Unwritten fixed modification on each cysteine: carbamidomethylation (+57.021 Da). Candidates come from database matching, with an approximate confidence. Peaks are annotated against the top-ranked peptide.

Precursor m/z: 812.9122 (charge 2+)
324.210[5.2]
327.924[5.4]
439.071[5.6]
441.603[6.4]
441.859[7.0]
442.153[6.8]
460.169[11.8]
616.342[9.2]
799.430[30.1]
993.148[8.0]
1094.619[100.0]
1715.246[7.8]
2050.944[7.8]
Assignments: 442.153: b4-H2O, 460.169: b4, 799.430: y7, 1094.619: y10
Top candidate: DEQSAPVVPTPELSR 60%
Observed mass: 1623.810 Da

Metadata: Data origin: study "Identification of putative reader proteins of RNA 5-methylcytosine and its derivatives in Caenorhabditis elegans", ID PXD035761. Source species: Caenorhabditis elegans. Conditions of this sample: material: whole worm lysate, RNA bait pulldown; time: gravid adult; medium: NGM plates with E. coli HB101. Digestion was done with trypsin. Data acquired on Q Exactive. Peaks come from MaxQuant's processed lists, in which most multiply charged fragments are given as 1+.